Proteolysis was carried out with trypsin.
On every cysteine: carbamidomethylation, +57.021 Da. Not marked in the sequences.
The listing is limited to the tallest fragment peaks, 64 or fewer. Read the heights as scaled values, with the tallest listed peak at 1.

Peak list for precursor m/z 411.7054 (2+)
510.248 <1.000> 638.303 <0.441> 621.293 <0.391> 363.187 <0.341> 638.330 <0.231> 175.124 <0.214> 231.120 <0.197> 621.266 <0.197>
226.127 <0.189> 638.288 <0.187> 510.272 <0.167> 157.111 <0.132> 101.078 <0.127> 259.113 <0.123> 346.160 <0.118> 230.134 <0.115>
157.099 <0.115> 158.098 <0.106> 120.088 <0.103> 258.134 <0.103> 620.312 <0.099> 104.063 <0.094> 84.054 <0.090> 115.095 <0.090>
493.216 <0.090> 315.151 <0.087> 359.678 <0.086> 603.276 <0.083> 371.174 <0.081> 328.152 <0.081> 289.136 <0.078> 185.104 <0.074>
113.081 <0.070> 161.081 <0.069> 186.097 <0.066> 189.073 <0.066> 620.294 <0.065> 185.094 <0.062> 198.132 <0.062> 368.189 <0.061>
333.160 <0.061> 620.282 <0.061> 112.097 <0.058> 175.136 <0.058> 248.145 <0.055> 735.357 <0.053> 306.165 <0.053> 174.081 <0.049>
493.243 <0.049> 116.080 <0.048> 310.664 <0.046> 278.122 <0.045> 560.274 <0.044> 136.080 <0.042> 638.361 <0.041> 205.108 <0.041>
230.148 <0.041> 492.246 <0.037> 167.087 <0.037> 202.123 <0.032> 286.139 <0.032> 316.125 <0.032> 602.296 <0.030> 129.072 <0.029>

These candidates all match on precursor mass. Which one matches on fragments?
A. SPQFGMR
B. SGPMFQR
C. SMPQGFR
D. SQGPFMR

Answer: A

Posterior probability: 0.99
What each peak is:
mz,ion
157.099,a2
157.111,y1-H2O
185.094,b2
289.136,y2-NH3
306.165,y2
333.160,int. QFG
346.160,y3-NH3
359.678,y6-NH3++
363.187,y3
368.189,y6++
492.246,y4-H2O
493.216,y4-NH3
510.248,y4
621.293,y5-NH3
638.303,y5
735.357,y6